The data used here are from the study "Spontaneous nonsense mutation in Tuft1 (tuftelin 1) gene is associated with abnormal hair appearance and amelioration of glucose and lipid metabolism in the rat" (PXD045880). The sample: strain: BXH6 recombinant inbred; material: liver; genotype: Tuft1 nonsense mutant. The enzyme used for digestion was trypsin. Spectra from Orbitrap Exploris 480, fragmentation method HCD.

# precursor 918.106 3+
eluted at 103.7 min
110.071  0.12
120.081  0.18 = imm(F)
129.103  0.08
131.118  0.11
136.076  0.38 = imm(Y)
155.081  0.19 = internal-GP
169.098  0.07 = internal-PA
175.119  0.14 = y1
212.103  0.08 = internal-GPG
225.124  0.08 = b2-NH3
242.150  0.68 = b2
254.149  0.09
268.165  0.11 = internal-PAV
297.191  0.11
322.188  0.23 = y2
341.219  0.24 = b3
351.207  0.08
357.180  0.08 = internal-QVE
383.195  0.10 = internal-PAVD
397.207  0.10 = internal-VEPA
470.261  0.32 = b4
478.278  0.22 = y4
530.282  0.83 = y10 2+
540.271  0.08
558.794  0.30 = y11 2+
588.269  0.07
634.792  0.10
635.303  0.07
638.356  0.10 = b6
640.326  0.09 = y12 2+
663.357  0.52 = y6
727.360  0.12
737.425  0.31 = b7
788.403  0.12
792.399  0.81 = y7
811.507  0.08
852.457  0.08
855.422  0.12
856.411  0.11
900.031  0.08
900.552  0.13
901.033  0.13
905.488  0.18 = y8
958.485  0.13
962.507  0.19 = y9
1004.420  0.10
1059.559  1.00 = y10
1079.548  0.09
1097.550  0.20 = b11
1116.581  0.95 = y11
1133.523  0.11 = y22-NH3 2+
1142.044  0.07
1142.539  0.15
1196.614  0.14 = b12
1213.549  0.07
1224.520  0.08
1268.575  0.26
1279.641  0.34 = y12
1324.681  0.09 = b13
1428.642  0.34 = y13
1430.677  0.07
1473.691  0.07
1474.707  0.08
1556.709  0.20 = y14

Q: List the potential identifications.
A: {"LQVEPAVDTSGVQC[+45.9877]YGPGIEGQGVFR": "secure"}

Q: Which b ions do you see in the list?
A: b2, b3, b4, b6, b7, b11, b12 and b13.

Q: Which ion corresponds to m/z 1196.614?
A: What appears at m/z 1196.614 is b12, namely the first 12 residues (LQVEPAVDTSGV), charge 1+.

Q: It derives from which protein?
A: Filamin A (Flna, A0A8I5ZV49), residues 1247 to 1272.